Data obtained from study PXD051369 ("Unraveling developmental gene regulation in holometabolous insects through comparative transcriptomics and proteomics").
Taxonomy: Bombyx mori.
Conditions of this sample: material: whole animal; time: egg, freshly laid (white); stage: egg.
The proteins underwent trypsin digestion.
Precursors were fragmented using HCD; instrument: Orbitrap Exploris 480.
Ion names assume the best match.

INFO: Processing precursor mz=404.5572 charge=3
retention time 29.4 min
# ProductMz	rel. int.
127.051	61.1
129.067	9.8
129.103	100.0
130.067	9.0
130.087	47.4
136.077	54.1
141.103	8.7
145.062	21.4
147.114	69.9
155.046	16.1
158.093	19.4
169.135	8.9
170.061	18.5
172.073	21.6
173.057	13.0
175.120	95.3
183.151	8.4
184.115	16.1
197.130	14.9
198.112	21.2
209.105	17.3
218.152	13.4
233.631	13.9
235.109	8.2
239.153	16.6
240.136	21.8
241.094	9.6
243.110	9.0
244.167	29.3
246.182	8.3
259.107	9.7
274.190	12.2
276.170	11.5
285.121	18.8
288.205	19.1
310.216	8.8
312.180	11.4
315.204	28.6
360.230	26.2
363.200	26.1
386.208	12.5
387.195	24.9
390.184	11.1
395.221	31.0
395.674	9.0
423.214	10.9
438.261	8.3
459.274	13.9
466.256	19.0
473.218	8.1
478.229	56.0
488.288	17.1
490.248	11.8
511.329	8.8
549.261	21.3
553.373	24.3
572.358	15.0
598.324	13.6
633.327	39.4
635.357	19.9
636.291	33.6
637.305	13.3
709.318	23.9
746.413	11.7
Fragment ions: 158.093 (y1-NH3); 175.120 (y1); 198.112 (b3++); 233.631 (b4++); 288.205 (y2); 395.221 (b3); 438.261 (a4); 466.256 (b4); 633.327 (y5); 746.413 (y6)
Likeliest peptide: RTHALSEEIR (0.98)
Modifications: none
Elemental formula: C50H86N18O17
Theoretical neutral mass: 1210.6418 Da
Mass error: +6.5 ppm
Intensity explained: 20%
Backbone bonds with an ion: 5 of 9
From protein: Outer kinetochore Ndc80 (NDC80, A0A1W7HDB9)
Location: 518-527
Observed mass: 1210.650 Da
Stretches of unproven order: R1-H3, S6-E8